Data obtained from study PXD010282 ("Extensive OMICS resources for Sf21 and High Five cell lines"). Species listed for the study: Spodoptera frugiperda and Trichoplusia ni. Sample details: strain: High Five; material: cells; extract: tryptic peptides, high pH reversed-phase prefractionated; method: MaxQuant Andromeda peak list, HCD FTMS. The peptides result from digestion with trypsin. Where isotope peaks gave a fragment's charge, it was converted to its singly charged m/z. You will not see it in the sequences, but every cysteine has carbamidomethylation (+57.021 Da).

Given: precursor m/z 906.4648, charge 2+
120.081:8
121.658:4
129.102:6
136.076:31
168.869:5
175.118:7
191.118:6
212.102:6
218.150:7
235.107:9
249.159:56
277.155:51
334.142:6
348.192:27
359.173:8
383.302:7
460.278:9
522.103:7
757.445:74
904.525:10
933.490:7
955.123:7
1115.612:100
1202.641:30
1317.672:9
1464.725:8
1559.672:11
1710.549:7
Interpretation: IYAFDSPNFPSLLEAK (0.99)
Mods: none | Elemental formula: C86H126N18O25 | Calculated monoisotopic mass: 1810.9142 Da | Precursor error: +0.5 ppm | Intensity explained: 85% | Bond coverage: 8 of 15 | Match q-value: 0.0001 | Protein: asparaginase (LOC113503173, A0A7E5WJA0) | Location: 195-210 | Taxon: Trichoplusia ni | Observed mass: 1810.915 Da
What each peak is:
ion	m/z
imm(F)	120.081
y1-H2O	129.102
imm(Y)	136.076
internal PN	212.102
y2	218.150
internal YA	235.107
a2	249.159
b2	277.155
internal AFD	334.142
b3	348.192
internal PNF	359.173
y4	460.278
y7	757.445
y10	1115.612
y11	1202.641
y12	1317.672
y13	1464.725